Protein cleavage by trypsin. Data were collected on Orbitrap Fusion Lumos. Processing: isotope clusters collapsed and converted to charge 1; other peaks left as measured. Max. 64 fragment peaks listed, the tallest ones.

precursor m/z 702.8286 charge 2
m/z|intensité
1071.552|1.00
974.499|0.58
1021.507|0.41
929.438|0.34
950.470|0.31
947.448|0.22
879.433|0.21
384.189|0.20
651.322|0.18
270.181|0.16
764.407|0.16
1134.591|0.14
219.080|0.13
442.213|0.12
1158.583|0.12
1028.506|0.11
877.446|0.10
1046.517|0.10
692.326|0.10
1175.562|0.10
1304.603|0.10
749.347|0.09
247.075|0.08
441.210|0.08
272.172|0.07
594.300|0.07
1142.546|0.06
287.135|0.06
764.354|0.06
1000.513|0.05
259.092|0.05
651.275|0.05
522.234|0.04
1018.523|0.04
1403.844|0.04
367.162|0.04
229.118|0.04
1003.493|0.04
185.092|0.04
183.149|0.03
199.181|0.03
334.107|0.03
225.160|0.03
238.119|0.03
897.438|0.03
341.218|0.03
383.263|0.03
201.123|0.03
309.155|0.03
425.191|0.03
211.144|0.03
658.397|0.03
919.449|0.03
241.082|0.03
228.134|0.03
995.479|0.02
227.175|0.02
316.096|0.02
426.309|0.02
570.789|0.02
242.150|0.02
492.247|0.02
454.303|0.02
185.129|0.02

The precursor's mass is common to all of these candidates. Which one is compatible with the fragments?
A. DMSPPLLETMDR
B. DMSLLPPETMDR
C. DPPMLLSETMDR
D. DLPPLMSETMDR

DMSPPLLETMDR, choice A. Totals of matched b and y ions: 9 for A, 6 for B, 2 for C and 3 for D.

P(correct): 99%
Assignments: 219.08 a(2), 247.08 b(2), 316.10 b(3)-H2O, 334.11 b(3), 522.23 y(4), 570.79 y(10)-H2O++, 651.28 y(5), 764.35 y(6), 877.45 y(7), 974.50 y(8), 1071.55 y(9), 1158.58 y(10)